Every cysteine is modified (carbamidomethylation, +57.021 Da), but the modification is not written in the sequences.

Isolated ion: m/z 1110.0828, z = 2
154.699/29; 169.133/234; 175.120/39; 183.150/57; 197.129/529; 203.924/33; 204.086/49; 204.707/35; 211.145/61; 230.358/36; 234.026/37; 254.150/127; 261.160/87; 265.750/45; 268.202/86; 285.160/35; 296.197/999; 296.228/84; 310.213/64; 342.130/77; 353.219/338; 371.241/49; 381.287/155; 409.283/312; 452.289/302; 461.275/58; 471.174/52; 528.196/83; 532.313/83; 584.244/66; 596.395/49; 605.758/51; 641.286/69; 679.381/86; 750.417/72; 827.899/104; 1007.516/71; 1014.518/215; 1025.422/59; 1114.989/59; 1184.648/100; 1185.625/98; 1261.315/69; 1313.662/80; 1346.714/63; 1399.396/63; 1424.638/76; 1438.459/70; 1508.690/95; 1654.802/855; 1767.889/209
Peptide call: [+43.0058]-IPVVLPEDEGIYTAFASNIK
Assignment confidence: fair
Measured neutral mass: 2218.151 Da
Ions assigned: 296.20 [PVV internal]; 1654.80 [y15]; 353.22 [b3]; 409.28 [PVVL internal]; 452.29 [b4]; 1014.52 [y9]; 1767.89 [y16]; 254.15 [b2]; 827.90 [y15 2+]; 1184.65 [y11]; 679.38 [y6]; 528.20 [PEDEG internal]; 532.31 [y5]; 1313.66 [y12]; 342.13 [PED internal]; 750.42 [y7]; 310.21 [VLP internal]; 461.28 [y4]; 471.17 [PEDE internal]

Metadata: Sampled organism(s): Sus scrofa domesticus. Decellularized porcine heart extracellular matrix (HEM) hydrogel, used as a scaffold for engineered human cardiac tissues, was profiled by bottom-up proteomics. The design tests reproducibility across production batches from one donor (A#1–A#3) and across different donor hearts (A, B, C). Sample details: material: decellularized heart extracellular matrix hydrogel. Protease: trypsin. For these measurements the instrument was Q Exactive HF and fragmentation was done by HCD.